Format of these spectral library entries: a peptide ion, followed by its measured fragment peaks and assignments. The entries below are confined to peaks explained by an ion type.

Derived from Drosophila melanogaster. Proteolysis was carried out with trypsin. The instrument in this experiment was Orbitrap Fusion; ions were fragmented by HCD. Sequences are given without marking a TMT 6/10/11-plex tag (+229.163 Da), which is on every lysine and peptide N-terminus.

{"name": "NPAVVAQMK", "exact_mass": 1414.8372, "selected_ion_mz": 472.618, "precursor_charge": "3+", "mz": [143.1177,171.1125,200.1026,230.1696,316.2174,344.2121,359.2483,376.2746,441.2647,484.3069,507.3150,512.3016,583.3752,611.3699,617.3634,618.3464,635.3733,682.4434,689.3838,706.4105,710.4382,781.4750,788.4500,805.4787], "intensity": [2,3,6,20,3,51,1,50,8,12,50,83,17,100,3,20,22,2,5,22,23,6,1,4], "assignment": ["int(AV-28)","int(AV)","int(AQ)","tag ion","a1","b1","y1-17","y1","b2","a3","y2","b3","a4","b4","y3-18","y3-17","y3","a5","y4-17","y4","b5","b6","y5-17","y5"]}
Estimated probability: 99%

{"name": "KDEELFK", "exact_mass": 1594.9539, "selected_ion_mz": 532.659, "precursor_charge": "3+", "mz": [120.0813,230.1711,294.2187,351.7325,376.2772,416.2542,480.7759,523.3468,526.6583,537.3171,587.4314,610.8533,636.4318,702.4593,765.4751,831.5023,876.5081,894.5189,932.5516,960.5462,1009.5466,1073.6311], "intensity": [4,71,8,100,37,25,60,45,10,28,3,14,27,9,13,3,3,19,4,10,8,6], "assignment": ["Imm-F","tag ion","b1^2+","b2^2+","y1","b3^2+","b4^2+","y2","precursor-18^3+","b5^2+","b1","b6^2+","y3","b2","y4","b3","y5-18","y5","a4","b4","y6","b5"]}
Estimated probability: 99%